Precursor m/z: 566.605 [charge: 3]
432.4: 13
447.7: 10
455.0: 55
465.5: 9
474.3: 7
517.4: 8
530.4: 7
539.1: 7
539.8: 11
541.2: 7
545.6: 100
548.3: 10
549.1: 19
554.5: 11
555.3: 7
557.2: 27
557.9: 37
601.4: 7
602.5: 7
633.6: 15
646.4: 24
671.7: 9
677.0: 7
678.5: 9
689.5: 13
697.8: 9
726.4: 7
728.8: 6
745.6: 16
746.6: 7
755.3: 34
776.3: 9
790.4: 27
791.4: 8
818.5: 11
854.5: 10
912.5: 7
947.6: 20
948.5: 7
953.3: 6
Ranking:
#1 (ac)-M(ox)DKGQGDYVEKLEK, probability 99%
PTMs: acetylation on the N-terminus and oxidation on M1 | Theoretical neutral mass: 1696.7978 Da | Bond coverage: 9 of 13 | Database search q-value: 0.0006 | Measured neutral mass: 1696.793 Da | Order not fixed by the main ion series: G4-Q5, G6-D7, K11-E13
Fragment ions: 517.4 y4; 646.4 y5 +E; 745.6 y6 +V; 455.0 y7(2+) +Y; 541.2 y9(2+) +GD; 633.6 y11(2+) +GQ; 697.8 y12(2+) +K; 465.5 y12(3+); 755.3 y13(2+) +D; 790.4 b7; 953.3 b8 +Y; 776.3 b13(2+); 601.4 b5-NH3; 746.6 y6 iso1; 791.4 b7 iso1

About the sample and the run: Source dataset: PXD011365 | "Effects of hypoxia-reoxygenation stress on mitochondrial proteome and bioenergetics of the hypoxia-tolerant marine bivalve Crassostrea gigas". Species sampled: Magallana gigas. The sample: material: gill mitochondria. The peptides result from digestion with trypsin. Precursor fragmentation: CID. Expect fragment mass errors of up to 0.5 m/z.